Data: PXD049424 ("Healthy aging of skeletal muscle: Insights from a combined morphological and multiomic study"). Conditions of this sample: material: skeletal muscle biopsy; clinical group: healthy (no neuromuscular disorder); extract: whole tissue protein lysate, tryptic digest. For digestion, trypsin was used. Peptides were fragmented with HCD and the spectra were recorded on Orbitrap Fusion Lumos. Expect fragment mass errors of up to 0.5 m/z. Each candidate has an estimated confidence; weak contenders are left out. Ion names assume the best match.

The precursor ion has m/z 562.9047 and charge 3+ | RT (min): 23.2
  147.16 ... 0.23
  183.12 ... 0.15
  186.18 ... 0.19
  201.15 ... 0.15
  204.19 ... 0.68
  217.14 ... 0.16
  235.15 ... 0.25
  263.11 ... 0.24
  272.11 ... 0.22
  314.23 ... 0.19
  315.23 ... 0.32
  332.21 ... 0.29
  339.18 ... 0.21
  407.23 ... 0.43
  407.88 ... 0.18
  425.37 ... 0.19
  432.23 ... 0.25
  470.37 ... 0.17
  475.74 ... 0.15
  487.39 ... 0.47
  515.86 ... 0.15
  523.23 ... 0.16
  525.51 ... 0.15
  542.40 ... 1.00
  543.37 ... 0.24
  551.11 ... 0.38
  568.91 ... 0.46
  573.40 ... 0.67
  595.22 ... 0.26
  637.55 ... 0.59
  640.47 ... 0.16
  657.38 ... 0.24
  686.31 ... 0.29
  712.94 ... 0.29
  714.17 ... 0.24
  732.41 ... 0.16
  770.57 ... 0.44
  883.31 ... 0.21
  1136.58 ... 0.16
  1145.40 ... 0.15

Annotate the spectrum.
  147.16 y(1)
  186.18 y(2)-H2O
  204.19 y(2)
  235.15 a(2)
  263.11 b(2)
  272.11 y(7) 3+ or y(5) 2+
  314.23 y(3)-H2O
  332.21 y(3)
  407.23 y(7) 2+
  425.37 y(10) 3+
  475.74 y(11) 3+
  487.39 y(8) 2+
  515.86 b(7) 2+
  523.23 a(4)
  542.40 y(5)
  543.37 y(5) isotope
  551.11 b(4)
  568.91 y(9) 2+
  573.40 b(8) 2+
  637.55 y(10) 2+
  657.38 y(6)
  712.94 y(11) 2+
  770.57 y(12) 2+
  1136.58 y(9)
  1145.40 b(8)

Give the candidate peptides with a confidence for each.
- FDC[Trioxidation]HYC[Carbamidomethyl]RDPLQGK	probable

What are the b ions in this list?
b2, b4, b7 and b8.

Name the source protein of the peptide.
Four and a half LIM domains protein 1 (FHL1, Q13642), residues 5 to 17.